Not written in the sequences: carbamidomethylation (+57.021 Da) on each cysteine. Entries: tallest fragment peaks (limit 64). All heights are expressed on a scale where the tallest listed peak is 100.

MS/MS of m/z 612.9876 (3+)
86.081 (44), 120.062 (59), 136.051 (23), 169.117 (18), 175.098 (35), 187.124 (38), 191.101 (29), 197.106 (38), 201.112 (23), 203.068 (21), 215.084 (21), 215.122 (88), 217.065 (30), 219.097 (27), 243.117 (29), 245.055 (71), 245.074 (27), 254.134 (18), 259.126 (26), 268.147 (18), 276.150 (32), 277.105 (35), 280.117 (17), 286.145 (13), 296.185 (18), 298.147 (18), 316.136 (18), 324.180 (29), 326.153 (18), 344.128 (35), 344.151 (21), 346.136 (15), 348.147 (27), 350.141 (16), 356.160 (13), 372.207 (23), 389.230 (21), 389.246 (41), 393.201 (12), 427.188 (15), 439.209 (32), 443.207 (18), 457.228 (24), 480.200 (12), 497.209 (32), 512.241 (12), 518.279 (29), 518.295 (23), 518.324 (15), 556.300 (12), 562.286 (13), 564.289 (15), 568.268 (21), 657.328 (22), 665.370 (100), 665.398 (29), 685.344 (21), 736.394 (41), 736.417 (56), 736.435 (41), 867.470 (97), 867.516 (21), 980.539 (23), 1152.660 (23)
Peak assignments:
ion	m/z
y5	665.370
y3	389.246
y6	736.394
y5-H2O^2	324.180
b4	457.228
y4	518.295
y8	980.539
b5-H2O	568.268
b6	685.344
Sequences that fit:
1. ELVDEVATLMAFEITR (prob. 90%)
Modified residues: none; Monoisotopic mass: 1835.9339 Da; Share of listed intensity explained: 17%; Bond coverage: 7 of 15; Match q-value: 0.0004; Protein's organism: Bacillus subtilis; Neutral mass: 1835.941 Da; Order not shown by the fragments: E1-D4, E5-V6, A7-T8, L9-M10, I14-R16

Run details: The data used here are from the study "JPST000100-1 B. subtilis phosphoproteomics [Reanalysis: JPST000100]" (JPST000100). Organism: Bacillus subtilis. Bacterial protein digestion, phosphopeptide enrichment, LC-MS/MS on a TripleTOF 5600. Sample details: extract: phosphopeptide enrichment. Proteins were digested with trypsin. Spectra were acquired on TripleTOF 5600.